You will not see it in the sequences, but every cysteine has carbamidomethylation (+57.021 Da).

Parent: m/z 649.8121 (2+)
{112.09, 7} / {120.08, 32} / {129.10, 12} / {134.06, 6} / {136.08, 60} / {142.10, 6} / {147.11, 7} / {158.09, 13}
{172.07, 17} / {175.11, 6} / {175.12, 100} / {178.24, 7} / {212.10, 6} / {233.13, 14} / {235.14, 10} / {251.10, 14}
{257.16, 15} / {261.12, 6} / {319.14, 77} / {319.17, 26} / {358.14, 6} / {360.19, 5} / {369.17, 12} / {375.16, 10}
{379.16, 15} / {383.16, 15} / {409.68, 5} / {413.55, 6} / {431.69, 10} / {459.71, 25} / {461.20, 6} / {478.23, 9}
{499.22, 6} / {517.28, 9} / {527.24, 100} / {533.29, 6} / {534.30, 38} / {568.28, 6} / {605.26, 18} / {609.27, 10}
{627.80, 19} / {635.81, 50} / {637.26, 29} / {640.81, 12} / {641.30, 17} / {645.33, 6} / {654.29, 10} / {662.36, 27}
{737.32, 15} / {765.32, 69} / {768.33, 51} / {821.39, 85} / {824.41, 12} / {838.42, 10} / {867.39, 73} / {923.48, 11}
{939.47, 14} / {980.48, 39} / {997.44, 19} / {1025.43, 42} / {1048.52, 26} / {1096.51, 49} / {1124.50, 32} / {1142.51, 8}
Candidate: NGFIVYNGDGSR
Est. probability: 99%
PTMs: none
Formula: C56H83N17O19
Calculated mass: 1297.6051 Da
Precursor mass error: +3.5 ppm
Explained intensity: 42%
Bonds covered: 7 of 11
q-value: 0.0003
Neutral mass: 1297.610 Da
Peak assignments:
m/z 175.12: y1
m/z 319.14: b3
m/z 867.39: y8
m/z 136.08: immonium Y
m/z 768.33: y7
m/z 1096.51: a11
m/z 980.48: y9
m/z 120.08: immonium F
m/z 1124.50: b11
m/z 319.17: y3
m/z 605.26: y6
m/z 641.30: p-H2O++ M+1
m/z 172.07: b2
m/z 158.09: y1-NH3
m/z 640.81: p-H2O++
m/z 112.09: immonium R-NH3

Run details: The sample under study is from Prevotella intermedia ATCC 25611 = DSM 20706. The digestion used trypsin. Note that the instrument was Orbitrap Fusion Lumos.